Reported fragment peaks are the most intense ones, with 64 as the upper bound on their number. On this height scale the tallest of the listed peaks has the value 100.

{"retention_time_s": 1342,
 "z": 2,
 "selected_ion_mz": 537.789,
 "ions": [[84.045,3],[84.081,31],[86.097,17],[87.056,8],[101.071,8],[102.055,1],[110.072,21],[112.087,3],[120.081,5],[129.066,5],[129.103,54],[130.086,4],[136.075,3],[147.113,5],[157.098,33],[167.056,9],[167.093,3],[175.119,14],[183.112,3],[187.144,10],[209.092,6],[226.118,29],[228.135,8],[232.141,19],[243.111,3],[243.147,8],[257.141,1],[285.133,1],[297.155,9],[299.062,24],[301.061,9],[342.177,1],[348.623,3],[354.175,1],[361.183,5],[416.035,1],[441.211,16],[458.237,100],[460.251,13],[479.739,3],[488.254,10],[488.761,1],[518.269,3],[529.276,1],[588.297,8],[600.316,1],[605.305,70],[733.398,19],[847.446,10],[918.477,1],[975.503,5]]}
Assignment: VGANKFPE[Carbamidomethyl]R 75%
Precursor neutral mass: 1073.563 Da
Fragment ions:
  175.12 y1
  361.18 y2
  458.24 y3
  605.31 y4
  733.40 y5
  847.45 y6
  918.48 y7
  975.50 y8
  488.25 y8²⁺
  157.10 b2
  228.14 b3
  342.18 b4
  441.21 y3-NH3
  479.74 y8-NH3²⁺
  600.32 b6-NH3
  129.10 a2
  529.28 prec-NH3²⁺
  101.07 internal GA-CO
  129.07 internal GA
  243.11 internal GAN
  243.15 internal NK
  84.08 immonium K-NH3
  87.06 immonium N
  112.09 immonium R-NH3
  120.08 immonium F

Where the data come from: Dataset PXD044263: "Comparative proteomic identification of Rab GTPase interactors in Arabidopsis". Sample source (organism): Arabidopsis thaliana. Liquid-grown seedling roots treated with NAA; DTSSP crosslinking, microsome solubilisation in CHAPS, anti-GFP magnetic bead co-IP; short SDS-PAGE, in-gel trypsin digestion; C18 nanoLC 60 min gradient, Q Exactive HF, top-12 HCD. Sample conditions: strain: Col-0; material: roots; treatment: naphthyl acetic acid; dose: 5 µM; time: 3 days after treatment (17 days growth); medium: 0.3x Murashige and Skoog, 1% sucrose, liquid; extract: anti-GFP co-immunoprecipitation of crosslinked microsomes. The protease here was trypsin.